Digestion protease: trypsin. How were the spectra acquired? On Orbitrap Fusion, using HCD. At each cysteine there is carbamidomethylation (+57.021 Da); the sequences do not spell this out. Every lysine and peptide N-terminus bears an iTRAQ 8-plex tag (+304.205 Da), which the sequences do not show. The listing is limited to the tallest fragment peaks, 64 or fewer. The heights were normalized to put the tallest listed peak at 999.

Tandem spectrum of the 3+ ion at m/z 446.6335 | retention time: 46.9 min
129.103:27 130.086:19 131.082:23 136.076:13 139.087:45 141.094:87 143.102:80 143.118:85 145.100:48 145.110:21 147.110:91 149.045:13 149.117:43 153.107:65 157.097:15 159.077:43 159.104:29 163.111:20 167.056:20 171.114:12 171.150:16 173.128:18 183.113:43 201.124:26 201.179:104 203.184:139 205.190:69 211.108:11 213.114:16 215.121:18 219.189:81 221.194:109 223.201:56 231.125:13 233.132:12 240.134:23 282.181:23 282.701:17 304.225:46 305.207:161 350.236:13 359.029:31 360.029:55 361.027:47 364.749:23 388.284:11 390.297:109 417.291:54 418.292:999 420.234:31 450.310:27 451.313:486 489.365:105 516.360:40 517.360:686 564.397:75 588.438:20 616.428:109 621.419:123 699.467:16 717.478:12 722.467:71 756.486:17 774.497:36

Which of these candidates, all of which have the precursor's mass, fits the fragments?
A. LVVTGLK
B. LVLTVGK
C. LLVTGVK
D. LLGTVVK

A - LVVTGLK.

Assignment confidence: high
Ion assignments:
ion	m/z
y1	451.313
y2	564.397
y2++	282.701
y3	621.419
y4	722.467
b1	418.292
b2	517.360
b3	616.428
b4	717.478
b5	774.497
b4-H2O	699.467
b5-H2O	756.486
a1	390.297
a2	489.365
a3	588.438
internal-TG-CO	131.082
internal-TG	159.077
internal-VT-CO	173.128
internal-VT-H2O	183.113
internal-VT	201.124